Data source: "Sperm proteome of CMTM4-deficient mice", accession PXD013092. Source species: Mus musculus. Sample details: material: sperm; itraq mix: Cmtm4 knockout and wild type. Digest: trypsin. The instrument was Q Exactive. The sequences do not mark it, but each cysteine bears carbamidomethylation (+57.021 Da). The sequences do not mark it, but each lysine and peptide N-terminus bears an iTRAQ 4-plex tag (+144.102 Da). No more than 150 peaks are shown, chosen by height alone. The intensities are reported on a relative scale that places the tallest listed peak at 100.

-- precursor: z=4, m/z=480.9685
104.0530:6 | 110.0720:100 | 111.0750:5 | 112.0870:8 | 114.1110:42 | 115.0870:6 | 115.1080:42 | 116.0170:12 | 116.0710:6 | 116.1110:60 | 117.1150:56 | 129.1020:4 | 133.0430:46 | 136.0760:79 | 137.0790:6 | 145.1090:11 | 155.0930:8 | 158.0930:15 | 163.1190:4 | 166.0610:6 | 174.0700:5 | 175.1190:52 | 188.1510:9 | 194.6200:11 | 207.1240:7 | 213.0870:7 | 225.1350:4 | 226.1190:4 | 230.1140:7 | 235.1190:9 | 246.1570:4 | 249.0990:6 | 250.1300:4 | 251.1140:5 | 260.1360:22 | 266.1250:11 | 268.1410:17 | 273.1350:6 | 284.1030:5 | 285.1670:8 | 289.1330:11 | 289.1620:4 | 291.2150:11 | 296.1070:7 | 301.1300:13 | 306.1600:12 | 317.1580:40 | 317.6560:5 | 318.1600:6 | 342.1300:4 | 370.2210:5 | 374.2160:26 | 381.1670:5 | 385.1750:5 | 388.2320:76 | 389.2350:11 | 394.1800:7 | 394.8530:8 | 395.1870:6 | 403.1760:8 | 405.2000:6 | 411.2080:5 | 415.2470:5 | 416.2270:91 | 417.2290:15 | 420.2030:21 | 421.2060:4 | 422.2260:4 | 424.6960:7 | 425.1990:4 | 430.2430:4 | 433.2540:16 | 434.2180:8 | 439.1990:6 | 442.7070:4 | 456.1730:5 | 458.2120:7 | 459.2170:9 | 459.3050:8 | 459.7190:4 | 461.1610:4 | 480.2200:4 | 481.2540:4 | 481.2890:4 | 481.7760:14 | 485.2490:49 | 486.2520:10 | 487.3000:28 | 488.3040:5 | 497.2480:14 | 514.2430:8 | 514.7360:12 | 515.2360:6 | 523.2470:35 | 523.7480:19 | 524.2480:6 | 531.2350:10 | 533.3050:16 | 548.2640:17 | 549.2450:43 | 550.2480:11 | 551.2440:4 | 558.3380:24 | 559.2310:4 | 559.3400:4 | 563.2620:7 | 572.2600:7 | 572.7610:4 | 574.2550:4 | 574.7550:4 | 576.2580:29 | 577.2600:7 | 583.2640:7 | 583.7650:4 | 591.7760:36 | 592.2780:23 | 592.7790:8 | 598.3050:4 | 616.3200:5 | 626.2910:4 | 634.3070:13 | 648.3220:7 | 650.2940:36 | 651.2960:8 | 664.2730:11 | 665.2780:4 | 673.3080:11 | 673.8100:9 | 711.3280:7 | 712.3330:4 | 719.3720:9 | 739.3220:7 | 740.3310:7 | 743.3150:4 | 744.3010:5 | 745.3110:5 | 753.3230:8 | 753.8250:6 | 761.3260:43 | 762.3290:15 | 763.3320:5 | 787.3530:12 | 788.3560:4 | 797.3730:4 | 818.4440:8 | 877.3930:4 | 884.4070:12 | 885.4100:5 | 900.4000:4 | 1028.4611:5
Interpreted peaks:
* 175.12 = y1 +R
* 306.16 = y2 +M
* 420.20 = y3 +N
* 549.25 = y4 +E
* 664.27 = y5 +D
* 761.33 = y6 +P
* 381.17 = y6 2+
* 459.22 = y7 2+ +R
* 523.25 = y8 2+ +Q
* 591.78 = y9 2+ +H
* 394.85 = y9 3+
* 673.31 = y10 2+ +Y
* 753.32 = y11 2+ +C
* 260.14 = b1 +D
* 317.16 = b2 +G
* 416.23 = b3 +V
* 576.26 = b4 +C
* 739.32 = b5 +Y
* 458.21 = b10 3+
* 158.09 = y1-NH3
* 289.13 = y2-NH3
* 403.18 = y3-NH3
* 531.24 = y4-H2O
* 743.32 = y6-H2O
* 744.30 = y6-NH3
* 900.40 = y7-NH3
* 1028.46 = y8-NH3
* 514.24 = y8-H2O 2+
* 514.74 = y8-NH3 2+
* 583.26 = y9-NH3 2+
* 572.26 = b8-NH3 2+
* 289.16 = a2
* 388.23 = a3
* 548.26 = a4
* 711.33 = a5
* 213.09 = int(PD)
* 266.13 = int(HQ)
* 273.14 = int(YH-CO)
* 285.17 = int(QR)
* 301.13 = int(YH)
* 342.13 = int(PDE)
* 422.23 = int(HQR)
* 456.17 = int(PDEN)
* 461.16 = int(CYH)
* 497.25 = int(QRPD)
* 104.05 = M immonium
* 110.07 = H immonium
* 112.09 = R-NH3 immonium
* 133.04 = C(cam) immonium
* 136.08 = Y immonium
* 145.11 = tag ion
* 114.11 = tag reporter
* 115.11 = tag reporter
* 116.11 = tag reporter
* 117.12 = tag reporter
* 111.08 = H immonium 13C
* 137.08 = Y immonium 13C
* 318.16 = b2 13C
* 389.24 = a3 13C
* 395.19 = y9 3+ 13C
* 417.23 = b3 13C
* 421.21 = y3 13C
* 459.72 = y7 2+ 13C
* 515.24 = y8-NH3 2+ 13C
* 523.75 = y8 2+ 13C
* 524.25 = y8 2+ 13C2
* 550.25 = y4 13C
* 572.76 = b8-NH3 2+ 13C
* 577.26 = b4 13C
* 583.77 = y9-NH3 2+ 13C
* 592.28 = y9 2+ 13C
* 592.78 = y9 2+ 13C2
* 665.28 = y5 13C
* 673.81 = y10 2+ 13C
* 712.33 = a5 13C
* 740.33 = b5 13C
* 745.31 = y6-NH3 13C
* 753.83 = y11 2+ 13C
* 762.33 = y6 13C
* 763.33 = y6 13C2
Matches:
1. DGVCYHQRPDENMR 0.99
Modifications: only the fixed ones
Formula: C75[13C]3H121N26[15N]O26S2
Monoisotopic mass: 1919.8488 Da
Precursor mass error: -2.1 ppm
Intensity explained: 70%
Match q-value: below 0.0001
Protein match: Transmembrane protein 190 (Tmem190, Q9D2E9)
Position in protein: 64-77
Protein's organism: Mus musculus
Neutral mass: 1919.845 Da